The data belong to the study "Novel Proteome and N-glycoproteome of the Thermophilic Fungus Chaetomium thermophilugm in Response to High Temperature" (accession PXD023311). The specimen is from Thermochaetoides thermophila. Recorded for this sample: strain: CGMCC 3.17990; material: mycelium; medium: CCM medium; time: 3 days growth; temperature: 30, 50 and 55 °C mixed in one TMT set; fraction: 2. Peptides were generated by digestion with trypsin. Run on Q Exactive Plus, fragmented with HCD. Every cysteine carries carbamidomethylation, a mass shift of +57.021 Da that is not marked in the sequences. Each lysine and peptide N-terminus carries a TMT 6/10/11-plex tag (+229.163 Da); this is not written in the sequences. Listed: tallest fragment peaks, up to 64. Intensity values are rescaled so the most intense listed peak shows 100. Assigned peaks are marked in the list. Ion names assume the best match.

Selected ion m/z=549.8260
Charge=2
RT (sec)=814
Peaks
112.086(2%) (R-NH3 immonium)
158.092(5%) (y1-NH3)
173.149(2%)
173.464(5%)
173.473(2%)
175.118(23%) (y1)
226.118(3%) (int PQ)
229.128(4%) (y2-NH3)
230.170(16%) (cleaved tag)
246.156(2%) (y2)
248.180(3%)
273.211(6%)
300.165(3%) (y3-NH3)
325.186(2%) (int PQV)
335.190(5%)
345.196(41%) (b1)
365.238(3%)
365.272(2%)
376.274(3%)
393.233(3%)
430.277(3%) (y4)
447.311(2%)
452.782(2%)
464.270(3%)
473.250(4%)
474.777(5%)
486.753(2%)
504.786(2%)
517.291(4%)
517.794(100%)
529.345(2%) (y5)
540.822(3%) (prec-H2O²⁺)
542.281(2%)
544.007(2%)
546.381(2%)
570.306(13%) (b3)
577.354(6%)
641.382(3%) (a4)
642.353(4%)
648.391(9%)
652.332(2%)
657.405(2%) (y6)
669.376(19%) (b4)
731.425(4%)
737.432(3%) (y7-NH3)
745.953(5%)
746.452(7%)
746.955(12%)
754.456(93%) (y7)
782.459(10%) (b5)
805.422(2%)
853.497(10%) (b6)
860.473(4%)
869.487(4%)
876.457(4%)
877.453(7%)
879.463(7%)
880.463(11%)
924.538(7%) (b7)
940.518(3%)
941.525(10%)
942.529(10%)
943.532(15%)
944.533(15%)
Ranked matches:
* DPQVLAAR (99%)
Modifications: only the fixed ones | Monoisotopic mass: 1097.6396 Da | Explained intensity: 47% | Bonds covered: 7 of 7 | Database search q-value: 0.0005 | Protein match: Uncharacterized protein (CTHT_0069900, G0SHG1) | Protein positions: 248-255 | Measured neutral mass: 1097.637 Da | Order taken from the database: none